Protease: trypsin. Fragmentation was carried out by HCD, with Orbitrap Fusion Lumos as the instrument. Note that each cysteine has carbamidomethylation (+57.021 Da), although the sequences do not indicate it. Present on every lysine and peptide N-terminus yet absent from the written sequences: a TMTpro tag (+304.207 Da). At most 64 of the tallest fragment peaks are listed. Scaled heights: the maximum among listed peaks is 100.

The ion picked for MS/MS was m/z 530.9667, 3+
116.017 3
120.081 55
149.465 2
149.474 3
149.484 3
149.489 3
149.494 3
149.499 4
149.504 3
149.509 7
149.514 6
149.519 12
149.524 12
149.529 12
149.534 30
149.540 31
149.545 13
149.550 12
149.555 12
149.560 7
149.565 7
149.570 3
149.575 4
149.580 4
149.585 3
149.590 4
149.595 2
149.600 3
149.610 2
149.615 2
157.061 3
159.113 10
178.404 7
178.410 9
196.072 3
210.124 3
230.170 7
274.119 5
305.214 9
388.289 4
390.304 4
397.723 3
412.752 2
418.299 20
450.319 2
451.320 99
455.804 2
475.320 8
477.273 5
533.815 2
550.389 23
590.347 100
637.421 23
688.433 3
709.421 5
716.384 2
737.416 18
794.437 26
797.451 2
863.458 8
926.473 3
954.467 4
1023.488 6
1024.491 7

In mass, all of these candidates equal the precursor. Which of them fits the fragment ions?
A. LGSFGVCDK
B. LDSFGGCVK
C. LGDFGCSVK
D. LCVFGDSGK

Option C. How many b and y ions does each candidate match? 4 for A, 3 for B, 10 for C and 2 for D.

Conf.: 0.99
Peak identities: {"120.081": "immonium F", "305.214": "cleaved tag", "390.304": "a1", "418.299": "b1", "451.320": "y1", "475.320": "b2", "550.389": "y2", "590.347": "b3", "637.421": "y3", "709.421": "a4", "737.416": "b4", "794.437": "b5", "797.451": "y4", "926.473": "a6", "954.467": "b6", "1023.488": "b7-18", "1024.491": "b7-18 13C"}